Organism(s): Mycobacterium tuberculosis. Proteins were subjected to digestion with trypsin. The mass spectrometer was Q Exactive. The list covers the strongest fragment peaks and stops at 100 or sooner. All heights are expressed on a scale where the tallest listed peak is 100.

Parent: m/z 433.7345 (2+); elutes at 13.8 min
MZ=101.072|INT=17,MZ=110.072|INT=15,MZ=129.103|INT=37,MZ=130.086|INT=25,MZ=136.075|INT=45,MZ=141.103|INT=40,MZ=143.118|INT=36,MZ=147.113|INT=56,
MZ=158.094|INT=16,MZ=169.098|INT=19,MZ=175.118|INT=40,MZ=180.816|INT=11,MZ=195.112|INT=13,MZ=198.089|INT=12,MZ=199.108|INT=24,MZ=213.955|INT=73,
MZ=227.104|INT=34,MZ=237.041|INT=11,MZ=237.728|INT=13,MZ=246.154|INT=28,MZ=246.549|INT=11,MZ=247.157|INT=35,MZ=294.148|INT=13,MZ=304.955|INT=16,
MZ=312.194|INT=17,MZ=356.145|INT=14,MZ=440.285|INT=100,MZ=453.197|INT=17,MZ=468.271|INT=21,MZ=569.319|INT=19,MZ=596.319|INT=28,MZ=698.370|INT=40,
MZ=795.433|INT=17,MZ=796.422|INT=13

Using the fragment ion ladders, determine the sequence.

The precursor at m/z 433.7345 with charge 2+ has a neutral mass of 865.454 Da.

The y series goes from the C-terminus, and its starting value is water plus a proton (19.018):
y1 147.113: +128.095 = K
y 440.285: +293.172 = a gap, perhaps H + R
y 569.319: +129.034 = E
y 698.370: +129.051 = E
y 795.433: +97.063 = P
Last y -> MH+ (whole peptide): 71.03 = A

Putting the steps together: APEE<gap 293.172>K. This is not a full sequence.

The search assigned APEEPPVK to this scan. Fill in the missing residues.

Gap 293.172 -> PPV (293.174)
The peptide's calculated mass is 865.455 Da.

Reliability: very high
Assigned peaks: y(4)+ at 440.285, y(1)+ at 147.113, y(6)+ at 698.370, a(2)+ at 141.103, y(1)-H2O+ at 129.103, y(1)-NH3+ at 130.086, b(2)+ at 169.098, y(5)+ at 569.319, y(7)+ at 795.433, int PEEP at 453.197, int PEE at 356.145